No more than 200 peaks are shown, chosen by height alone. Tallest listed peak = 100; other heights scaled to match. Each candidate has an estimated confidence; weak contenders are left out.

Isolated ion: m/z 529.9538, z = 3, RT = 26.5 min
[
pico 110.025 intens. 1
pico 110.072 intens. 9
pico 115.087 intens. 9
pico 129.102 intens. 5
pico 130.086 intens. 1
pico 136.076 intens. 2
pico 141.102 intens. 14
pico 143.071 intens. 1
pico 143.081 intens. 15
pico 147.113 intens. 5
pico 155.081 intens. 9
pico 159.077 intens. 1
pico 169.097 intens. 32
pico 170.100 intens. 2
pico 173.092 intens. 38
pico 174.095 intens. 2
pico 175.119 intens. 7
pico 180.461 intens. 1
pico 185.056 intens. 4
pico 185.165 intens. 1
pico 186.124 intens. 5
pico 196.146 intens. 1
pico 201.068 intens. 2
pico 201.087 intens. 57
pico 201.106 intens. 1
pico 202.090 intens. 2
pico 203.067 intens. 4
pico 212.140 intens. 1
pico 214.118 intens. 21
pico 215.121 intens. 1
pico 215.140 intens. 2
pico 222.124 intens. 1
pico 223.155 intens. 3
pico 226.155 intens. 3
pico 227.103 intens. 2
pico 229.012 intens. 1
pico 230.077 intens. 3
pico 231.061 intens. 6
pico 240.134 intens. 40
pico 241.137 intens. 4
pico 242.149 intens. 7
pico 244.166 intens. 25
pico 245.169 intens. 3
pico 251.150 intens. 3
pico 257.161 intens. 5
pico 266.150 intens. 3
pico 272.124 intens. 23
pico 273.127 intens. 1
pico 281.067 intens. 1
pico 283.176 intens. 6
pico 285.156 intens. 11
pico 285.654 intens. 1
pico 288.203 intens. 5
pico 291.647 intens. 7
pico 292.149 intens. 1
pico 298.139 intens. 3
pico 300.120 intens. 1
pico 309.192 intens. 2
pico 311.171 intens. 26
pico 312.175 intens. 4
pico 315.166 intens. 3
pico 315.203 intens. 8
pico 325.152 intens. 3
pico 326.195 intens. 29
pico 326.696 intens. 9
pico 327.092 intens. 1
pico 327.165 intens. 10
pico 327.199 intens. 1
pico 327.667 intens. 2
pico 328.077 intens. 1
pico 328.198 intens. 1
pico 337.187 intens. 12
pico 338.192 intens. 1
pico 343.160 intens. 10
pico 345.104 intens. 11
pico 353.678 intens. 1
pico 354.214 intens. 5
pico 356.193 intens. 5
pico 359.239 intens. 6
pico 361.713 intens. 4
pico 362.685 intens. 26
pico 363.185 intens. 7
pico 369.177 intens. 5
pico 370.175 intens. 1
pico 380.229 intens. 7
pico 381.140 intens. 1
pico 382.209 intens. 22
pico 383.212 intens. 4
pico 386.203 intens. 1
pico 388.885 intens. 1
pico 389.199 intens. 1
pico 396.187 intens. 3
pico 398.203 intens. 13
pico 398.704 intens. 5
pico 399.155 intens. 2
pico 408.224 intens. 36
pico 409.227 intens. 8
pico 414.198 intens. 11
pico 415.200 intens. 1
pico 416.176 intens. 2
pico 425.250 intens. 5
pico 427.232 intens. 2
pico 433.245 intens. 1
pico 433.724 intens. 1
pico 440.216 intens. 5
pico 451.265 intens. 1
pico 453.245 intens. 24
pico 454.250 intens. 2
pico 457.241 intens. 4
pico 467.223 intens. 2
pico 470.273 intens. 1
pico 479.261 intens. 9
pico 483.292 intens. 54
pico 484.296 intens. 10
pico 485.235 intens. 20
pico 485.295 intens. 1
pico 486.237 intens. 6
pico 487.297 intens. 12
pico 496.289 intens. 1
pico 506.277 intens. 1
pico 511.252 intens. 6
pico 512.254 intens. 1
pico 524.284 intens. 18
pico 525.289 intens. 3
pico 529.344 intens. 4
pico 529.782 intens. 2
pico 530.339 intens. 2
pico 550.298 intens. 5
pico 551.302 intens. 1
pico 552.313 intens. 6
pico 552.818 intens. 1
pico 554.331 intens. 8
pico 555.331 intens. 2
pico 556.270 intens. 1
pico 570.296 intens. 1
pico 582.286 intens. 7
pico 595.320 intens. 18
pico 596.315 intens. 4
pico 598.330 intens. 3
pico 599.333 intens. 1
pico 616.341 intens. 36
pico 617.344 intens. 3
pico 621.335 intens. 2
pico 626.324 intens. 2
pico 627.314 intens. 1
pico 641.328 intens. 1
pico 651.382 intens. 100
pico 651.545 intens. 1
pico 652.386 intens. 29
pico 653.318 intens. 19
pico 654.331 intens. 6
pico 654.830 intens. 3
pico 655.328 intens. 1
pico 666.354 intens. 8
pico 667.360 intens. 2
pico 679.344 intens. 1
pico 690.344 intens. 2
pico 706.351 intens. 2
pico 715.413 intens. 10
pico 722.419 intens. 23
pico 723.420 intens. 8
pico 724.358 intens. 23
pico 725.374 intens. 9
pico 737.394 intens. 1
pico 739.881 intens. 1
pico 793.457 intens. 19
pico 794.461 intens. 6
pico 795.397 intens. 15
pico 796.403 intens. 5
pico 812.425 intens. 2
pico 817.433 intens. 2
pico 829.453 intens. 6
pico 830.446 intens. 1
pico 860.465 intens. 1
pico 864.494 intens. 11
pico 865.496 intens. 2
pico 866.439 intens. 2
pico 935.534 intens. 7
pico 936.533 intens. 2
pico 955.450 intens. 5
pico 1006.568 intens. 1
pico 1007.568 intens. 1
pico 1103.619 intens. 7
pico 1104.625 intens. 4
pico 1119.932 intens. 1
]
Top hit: AEAAAAPAAAAAPAPAAPK [99%]
PTMs: none; Chemical formula: C70H114N20O22; Monoisotopic mass: 1586.8417 Da; Mass error: -1.3 ppm; Share of listed intensity explained: 69%; Bond coverage: 17 of 18; Protein: Acetyltransferase component of pyruvate dehydrogenase complex (Pden_3890, A1B8W2); Measured neutral mass: 1586.840 Da; Residues whose order the peaks leave open: P15-A16
Ion assignments: internal AA-CO 115.087 | y1-H2O+ 129.102 | y1-NH3+ 130.086 | internal AP-CO 141.102 | internal AA 143.081 | y1+ 147.113 | internal AP 169.097 | internal AP isotope 170.100 | a2+ 173.092 | a2+ isotope 174.095 | b2+ 201.087 | b2+ isotope 202.090 | internal AAA 214.118 | internal AAA isotope 215.121 | y2-H2O+ 226.155 | internal AAP 240.134 | internal AAP isotope 241.137 | y5++ 242.149 | y2+ 244.166 | y2+ isotope 245.169 | internal PAP 266.150 | b3+ 272.124 | b3+ isotope 273.127 | internal AAAA 285.156 | internal AAAP 311.171 | internal AAAP isotope 312.175 | a4+ 315.166 | y3+ 315.203 | b4-H2O+ 325.152 | y7++ 326.195 | y7++ isotope 326.696 | y7++ 2nd isotope 327.199 | internal APAP 337.187 | internal APAP isotope 338.192 | b4+ 343.160 | y8++ 361.713 | internal PAAAA 382.209 | internal PAAAA isotope 383.212 | a5+ 386.203 | b5-H2O+ 396.187 | internal PAPAA 408.224 | internal PAPAA isotope 409.227 | b5+ 414.198 | b5+ isotope 415.200 | internal PAAAAA 453.245 | internal PAAAAA isotope 454.250 | a6+ 457.241 | b6-H2O+ 467.223 | y5+ 483.292 | y5+ isotope 484.296 | b6+ 485.235 | y5+ 2nd isotope 485.295 | b6+ isotope 486.237 | y18+++ 506.277 | precursor-NH3+++ 524.284 | y13++ 552.313 | y13++ isotope 552.818 | y6+ 554.331 | y6+ isotope 555.331 | b7+ 582.286 | y7+ 651.382 | y7+ isotope 652.386 | b9-H2O+ 706.351 | y8+ 722.419 | y8+ isotope 723.420 | b9+ 724.358 | y9+ 793.457 | y9+ isotope 794.461 | b10+ 795.397 | b10+ isotope 796.403 | y10+ 864.494 | y10+ isotope 865.496 | b11+ 866.439 | y11+ 935.534 | y11+ isotope 936.533 | y12+ 1006.568 | y12+ isotope 1007.568 | y13+ 1103.619 | y13+ isotope 1104.625

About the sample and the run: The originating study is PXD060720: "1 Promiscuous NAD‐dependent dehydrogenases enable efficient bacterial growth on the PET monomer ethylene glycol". Species sampled: Paracoccus denitrificans SD1. Recorded for this sample: material: cells. The peptides result from digestion with trypsin. The measurements used Orbitrap Exploris 480 as the mass spectrometer and HCD for fragmentation.